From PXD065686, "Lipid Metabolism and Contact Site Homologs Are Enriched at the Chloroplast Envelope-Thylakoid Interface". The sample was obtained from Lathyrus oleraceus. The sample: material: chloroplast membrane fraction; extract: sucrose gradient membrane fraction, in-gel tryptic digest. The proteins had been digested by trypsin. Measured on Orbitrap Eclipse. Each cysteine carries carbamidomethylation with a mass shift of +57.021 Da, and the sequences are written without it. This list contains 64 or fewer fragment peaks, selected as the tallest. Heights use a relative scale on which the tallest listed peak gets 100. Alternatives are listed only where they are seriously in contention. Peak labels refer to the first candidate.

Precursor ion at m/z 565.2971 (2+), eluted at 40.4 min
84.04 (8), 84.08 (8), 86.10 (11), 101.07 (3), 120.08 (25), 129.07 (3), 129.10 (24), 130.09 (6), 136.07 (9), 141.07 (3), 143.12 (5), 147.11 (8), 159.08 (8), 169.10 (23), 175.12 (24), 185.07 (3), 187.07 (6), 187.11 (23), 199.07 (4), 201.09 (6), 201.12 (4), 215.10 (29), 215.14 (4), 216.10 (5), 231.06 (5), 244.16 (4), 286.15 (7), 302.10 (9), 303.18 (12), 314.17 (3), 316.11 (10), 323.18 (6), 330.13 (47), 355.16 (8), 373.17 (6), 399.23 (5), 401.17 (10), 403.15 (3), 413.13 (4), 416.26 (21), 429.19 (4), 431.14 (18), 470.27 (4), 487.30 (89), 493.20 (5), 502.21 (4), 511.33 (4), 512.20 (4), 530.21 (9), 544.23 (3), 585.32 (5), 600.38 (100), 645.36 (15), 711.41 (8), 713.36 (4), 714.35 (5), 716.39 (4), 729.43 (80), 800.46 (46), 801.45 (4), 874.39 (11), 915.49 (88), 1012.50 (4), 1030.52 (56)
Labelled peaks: 175.12 [y1], 303.18 [y2], 416.26 [y3], 487.30 [y4], 600.38 [y5], 729.43 [y6], 800.46 [y7], 915.49 [y8], 1030.52 [y9], 215.10 [b2], 330.13 [b3], 401.17 [b4], 530.21 [b5], 286.15 [y2-NH3], 399.23 [y3-NH3], 470.27 [y4-NH3], 711.41 [y6-H2O], 1012.50 [y9-H2O], 512.20 [b5-H2O], 187.11 [a2], 373.17 [a4], 159.08 [int DA-CO], 187.07 [int DA], 201.09 [int AE], 231.06 [int N(+0.98)D], 302.10 [int N(+0.98)DA], 316.11 [int DAE], 429.19 [int DAEI], 431.14 [int N(+0.98)DAE], 84.04 [E-H2O immonium], 86.10 [L/I immonium], 101.07 [Q immonium]
ID: VN(+0.98)DAEIALQR
Confidence in the match: very high, 99%
PTMs: deamidation on N2
Formula: C47H80N14O18
Calculated mass: 1128.5775 Da
Precursor error: +1.9 ppm
Explained intensity: 77%
Bonds covered: 9 of 9
Order taken from the database: none